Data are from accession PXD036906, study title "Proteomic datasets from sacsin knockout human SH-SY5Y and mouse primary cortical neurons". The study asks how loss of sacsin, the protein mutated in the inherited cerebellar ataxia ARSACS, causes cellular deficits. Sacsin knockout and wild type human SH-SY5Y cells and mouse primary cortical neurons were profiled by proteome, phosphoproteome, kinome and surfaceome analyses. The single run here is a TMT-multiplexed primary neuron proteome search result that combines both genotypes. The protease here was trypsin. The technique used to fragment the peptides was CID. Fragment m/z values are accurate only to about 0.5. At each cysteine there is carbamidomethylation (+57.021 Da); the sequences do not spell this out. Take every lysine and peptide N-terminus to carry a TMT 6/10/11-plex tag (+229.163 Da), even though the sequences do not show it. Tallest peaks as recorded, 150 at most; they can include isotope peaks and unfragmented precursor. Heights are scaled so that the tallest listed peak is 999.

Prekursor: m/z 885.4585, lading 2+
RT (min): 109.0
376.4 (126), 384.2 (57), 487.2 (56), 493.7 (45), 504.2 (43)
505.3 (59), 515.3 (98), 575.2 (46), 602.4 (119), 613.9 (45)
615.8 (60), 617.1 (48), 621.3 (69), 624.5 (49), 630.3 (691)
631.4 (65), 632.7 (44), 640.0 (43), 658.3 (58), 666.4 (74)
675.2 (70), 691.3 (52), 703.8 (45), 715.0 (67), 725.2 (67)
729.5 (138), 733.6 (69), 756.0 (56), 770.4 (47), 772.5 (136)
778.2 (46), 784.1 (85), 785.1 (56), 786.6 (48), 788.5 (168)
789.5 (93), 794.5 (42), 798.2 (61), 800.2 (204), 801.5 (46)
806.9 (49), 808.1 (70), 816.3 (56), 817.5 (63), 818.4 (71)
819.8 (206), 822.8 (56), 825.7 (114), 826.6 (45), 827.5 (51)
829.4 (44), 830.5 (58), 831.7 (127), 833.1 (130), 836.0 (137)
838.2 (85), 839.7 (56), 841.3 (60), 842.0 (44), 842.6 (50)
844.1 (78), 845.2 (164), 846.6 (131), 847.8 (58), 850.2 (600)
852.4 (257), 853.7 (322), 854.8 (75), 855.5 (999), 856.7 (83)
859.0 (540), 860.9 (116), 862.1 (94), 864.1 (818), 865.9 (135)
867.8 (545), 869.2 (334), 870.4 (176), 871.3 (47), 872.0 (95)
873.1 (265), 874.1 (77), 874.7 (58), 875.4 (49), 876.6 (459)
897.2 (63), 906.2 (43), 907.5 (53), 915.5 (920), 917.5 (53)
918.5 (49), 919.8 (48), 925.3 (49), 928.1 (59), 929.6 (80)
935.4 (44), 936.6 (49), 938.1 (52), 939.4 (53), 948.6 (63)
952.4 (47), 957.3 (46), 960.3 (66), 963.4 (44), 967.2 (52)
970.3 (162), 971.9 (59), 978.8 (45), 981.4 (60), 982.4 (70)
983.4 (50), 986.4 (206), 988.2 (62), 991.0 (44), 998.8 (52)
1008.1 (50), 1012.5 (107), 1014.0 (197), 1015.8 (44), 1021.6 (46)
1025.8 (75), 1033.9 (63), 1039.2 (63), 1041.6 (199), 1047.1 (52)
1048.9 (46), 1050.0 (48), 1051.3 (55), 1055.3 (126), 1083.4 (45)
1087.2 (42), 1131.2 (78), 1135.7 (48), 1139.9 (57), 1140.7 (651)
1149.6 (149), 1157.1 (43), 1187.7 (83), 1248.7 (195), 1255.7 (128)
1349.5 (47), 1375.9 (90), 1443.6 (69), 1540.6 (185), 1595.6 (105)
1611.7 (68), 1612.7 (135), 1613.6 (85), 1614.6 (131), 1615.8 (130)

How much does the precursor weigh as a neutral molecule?
1768.902 Da, calculated as (m/z − 1.00728) × 2.

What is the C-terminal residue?
Arginine, written R.

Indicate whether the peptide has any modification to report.
No reportable modification.

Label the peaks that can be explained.
384.2 b2, 487.2 a3, 505.3 y4-NH3, 515.3 b3, 602.4 a4, 621.3 y5, 630.3 b4, 631.4 b4 M+1, 729.5 b5, 772.5 a6, 800.2 b6, 855.5 y7, 876.6 prec-H2O++, 915.5 b7, 970.3 y8, 986.4 b8, 1041.6 y9, 1140.7 y10, 1149.6 b9, 1248.7 b10, 1255.7 y11, 1443.6 y13, 1595.6 b13

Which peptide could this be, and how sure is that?
PGMDVADAYVTFVR
Certainty: 0.99
Lower-ranked matches: none

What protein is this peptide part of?
Calcium-dependent secretion activator 1 (Cadps, Q80TJ1), residues 1227 to 1240.